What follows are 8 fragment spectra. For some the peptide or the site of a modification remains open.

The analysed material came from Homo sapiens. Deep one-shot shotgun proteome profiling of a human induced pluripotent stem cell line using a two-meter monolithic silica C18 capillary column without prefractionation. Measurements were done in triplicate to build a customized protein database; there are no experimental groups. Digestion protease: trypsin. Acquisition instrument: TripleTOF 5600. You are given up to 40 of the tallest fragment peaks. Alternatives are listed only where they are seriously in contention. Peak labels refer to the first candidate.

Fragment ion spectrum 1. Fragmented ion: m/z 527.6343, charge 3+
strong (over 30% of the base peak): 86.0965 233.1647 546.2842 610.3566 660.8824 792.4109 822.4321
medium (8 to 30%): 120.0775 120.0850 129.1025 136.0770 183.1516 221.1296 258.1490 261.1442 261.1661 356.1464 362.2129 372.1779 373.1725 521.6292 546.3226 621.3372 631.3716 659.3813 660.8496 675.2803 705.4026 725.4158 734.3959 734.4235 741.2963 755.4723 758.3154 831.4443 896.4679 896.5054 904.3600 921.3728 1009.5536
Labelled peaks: 631.3716 (y5), 896.4679 (y7), 1009.5536 (y8), 610.3566 (y10^2), 660.8824 (y11^2), 734.4235 (y12^2), 362.2129 (b3), 129.1025 (y1-18), 258.1490 (y2-18), 725.4158 (y12-18^2), 233.1647 (a2), 521.6292 (prec-18^3), 372.1779 (int(ELE)), 86.0965 (imm. L/I)
Interpretation: IFTPLLHQIELEK 0.75 / another sequence or form 0.25

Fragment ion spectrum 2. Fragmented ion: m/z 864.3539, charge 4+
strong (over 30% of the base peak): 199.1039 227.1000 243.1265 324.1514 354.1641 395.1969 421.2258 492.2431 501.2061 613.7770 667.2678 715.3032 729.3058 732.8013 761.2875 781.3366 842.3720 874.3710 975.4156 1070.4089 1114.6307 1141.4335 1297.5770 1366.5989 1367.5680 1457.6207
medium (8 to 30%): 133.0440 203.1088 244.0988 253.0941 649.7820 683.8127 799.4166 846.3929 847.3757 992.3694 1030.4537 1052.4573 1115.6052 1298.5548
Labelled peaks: nothing assigned
Interpretation: unidentified

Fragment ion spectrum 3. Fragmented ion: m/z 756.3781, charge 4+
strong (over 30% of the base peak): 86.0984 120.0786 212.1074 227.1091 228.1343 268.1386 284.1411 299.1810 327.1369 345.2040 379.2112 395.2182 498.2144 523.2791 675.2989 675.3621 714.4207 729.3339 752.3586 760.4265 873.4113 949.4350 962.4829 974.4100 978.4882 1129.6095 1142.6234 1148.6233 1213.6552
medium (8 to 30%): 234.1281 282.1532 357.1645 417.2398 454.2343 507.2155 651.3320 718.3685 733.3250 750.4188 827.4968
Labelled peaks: nothing assigned
Interpretation: unassigned

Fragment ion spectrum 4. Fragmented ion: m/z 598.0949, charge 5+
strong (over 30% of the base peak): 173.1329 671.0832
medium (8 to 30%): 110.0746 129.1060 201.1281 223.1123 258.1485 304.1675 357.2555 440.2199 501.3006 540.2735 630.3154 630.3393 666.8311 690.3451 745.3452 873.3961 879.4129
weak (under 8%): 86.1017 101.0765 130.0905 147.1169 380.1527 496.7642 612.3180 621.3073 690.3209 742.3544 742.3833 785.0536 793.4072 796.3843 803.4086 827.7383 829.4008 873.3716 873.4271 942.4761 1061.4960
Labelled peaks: nothing assigned
Interpretation: unknown

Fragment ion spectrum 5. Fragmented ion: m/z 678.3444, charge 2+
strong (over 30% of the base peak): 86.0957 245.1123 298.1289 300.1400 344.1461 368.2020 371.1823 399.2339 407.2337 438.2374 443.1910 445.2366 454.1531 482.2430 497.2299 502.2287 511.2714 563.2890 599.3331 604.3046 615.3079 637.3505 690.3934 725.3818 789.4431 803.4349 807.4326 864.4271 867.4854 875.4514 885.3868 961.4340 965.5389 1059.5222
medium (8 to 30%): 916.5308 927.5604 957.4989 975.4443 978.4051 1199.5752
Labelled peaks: nothing assigned
Interpretation: no peptide assigned

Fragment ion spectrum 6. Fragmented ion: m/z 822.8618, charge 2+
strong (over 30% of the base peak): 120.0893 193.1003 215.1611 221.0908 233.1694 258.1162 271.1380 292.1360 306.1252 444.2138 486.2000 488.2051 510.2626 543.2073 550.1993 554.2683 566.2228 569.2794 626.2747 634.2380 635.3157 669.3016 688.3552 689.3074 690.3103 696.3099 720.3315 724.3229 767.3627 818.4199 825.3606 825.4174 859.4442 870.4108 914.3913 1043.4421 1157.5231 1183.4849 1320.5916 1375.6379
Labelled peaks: nothing assigned
Interpretation: no reliable match

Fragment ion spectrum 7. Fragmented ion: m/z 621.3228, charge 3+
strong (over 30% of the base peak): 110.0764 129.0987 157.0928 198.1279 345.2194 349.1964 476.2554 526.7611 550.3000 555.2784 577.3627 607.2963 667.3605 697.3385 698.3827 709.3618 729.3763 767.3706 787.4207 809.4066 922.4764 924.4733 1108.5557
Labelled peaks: 345.2194 (y3), 476.2554 (y4), 607.2963 (y5), 809.4066 (y7), 922.4764 (y8), 1108.5557 (y9), 157.0928 (b2), 667.3605 (b7), 787.4207 (y14-18^2), 550.3000 (b6-18), 129.0987 (a2)
Interpretation: GVNPSLVSWLTTMMGLR 0.90
Explained intensity: 56%
Taxon: Homo sapiens
Residues the ladder does not order: G1-V2, N3-V7, G15-R17

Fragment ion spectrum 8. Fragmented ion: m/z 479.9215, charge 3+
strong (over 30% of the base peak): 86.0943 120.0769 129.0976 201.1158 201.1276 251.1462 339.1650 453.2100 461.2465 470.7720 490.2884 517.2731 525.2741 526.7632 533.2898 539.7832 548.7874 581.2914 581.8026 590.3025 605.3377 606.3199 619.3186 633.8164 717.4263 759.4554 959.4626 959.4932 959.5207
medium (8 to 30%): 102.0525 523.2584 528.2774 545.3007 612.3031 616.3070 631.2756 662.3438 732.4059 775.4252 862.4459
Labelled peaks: 533.2898 (y4), 662.3438 (y5), 775.4252 (y6), 862.4459 (y7), 959.4932 (y8), 548.7874 (y9^2), 605.3377 (y10^2), 539.7832 (y9-18^2), 461.2465 (b4-18), 86.0943 (imm. L/I)
Interpretation: DLLHPSLEEEKK 0.90
Explained intensity: 25%
Taxon: Homo sapiens
Residues the ladder does not order: D1-L2, E9-K12